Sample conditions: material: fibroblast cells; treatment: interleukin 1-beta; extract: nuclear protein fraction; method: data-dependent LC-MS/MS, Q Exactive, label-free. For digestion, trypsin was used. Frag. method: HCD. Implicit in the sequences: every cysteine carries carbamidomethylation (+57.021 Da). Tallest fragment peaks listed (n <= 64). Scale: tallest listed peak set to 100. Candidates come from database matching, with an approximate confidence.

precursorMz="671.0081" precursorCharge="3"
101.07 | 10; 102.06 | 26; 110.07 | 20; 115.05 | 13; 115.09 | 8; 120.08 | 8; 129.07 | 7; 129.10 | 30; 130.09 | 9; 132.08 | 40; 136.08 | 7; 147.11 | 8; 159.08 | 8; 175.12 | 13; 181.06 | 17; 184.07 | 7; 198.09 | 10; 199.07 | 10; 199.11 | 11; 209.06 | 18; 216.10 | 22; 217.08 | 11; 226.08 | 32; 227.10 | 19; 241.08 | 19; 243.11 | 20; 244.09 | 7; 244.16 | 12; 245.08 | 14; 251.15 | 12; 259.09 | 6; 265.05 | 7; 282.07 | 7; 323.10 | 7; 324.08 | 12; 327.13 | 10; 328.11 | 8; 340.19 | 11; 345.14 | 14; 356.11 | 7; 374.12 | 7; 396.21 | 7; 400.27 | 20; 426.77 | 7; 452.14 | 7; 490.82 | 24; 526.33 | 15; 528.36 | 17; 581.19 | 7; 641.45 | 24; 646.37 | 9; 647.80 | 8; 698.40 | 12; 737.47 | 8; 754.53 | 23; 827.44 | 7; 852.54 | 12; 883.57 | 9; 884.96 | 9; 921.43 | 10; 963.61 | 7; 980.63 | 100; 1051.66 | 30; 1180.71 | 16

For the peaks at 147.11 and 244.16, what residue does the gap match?
The residue matching the gap of 97.05 is proline (P), residue mass 97.05.

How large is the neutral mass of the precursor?
2010.002 Da [(m/z − 1.00728) × 3].

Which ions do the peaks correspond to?
| m/z | ion |
|---|---|
| 147.11 | y1 |
| 244.16 | y2 |
| 400.27 | y3 |
| 528.36 | y4 |
| 641.45 | y5 |
| 754.53 | y6 |
| 883.57 | y7 |
| 980.63 | y8 |
| 490.82 | y8 2+ |
| 1051.66 | y9 |
| 526.33 | y9 2+ |
| 1180.71 | y10 |
| 698.40 | y12 2+ |
| 827.44 | y14 2+ |
| 884.96 | y15 2+ |
| 243.11 | b2 |
| 129.10 | y1-H2O |
| 130.09 | y1-NH3 |
| 646.37 | y11-NH3 2+ |
| 226.08 | b2-NH3 |
| 198.09 | SQ-H2O internal |
| 199.07 | ES-H2O internal |
| 199.11 | PE-CO internal |
| 216.10 | SQ internal |
| 217.08 | ES internal |
| 227.10 | PE internal |
| 241.08 | EE-H2O internal |
| 244.09 | QD internal |
| 245.08 | DE internal |
| 259.09 | EE internal |
| 327.13 | ESQ-H2O internal |
| 340.19 | PEL internal |
| 345.14 | ESQ internal |
| 356.11 | DEE-H2O internal |
| 374.12 | DEE internal |
| 737.47 | PELLKR internal |
| 101.07 | immonium Q |
| 102.06 | immonium E |

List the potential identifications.
NQDEESQEAPELLKRPK
Confidence: 99%

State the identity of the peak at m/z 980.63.
That's y8 at m/z 980.63, in other words the last 8 residues (PELLKRPK), charge 1+.

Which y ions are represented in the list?
y1, y2, y3, y4, y5, y6, y7, y8, y9, y10, y12, y14 and y15.

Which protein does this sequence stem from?
ATP-binding cassette sub-family F member 1 (ABCF1, Q8NE71), residues 590 to 606.

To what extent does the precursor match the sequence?
m/z (calc) = 671.0079; error = +0.3 ppm.